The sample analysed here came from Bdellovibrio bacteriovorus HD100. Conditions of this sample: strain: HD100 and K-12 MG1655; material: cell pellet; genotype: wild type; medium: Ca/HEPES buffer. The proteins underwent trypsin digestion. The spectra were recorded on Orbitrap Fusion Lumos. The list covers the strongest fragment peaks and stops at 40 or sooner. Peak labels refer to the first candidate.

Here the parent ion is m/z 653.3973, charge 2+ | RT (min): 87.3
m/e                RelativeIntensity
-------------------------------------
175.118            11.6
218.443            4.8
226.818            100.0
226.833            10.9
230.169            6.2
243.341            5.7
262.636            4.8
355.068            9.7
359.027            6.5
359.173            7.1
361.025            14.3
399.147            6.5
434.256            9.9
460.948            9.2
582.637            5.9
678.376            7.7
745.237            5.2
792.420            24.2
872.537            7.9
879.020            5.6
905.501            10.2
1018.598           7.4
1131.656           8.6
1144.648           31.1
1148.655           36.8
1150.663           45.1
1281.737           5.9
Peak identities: 175.118 (y1 +R), 872.537 (y7), 434.256 (b1 +(tmtpro)-E), 678.376 (b3 +LM), 792.420 (b4 +N), 905.501 (b5 +L), 1018.598 (b6 +I), 1131.656 (b7 +L), 359.173 (internal LMN)
Ranking:
#1 (tmtpro)-ELMNLILR - 0.99
Modifications: a TMTpro tag on the N-terminus; Formula: C52[13C]7H105N13[15N]2O15S; Theoretical neutral mass: 1304.7811 Da; Mass error: -0.8 ppm; Explained intensity: 23%; Organism: Bdellovibrio bacteriovorus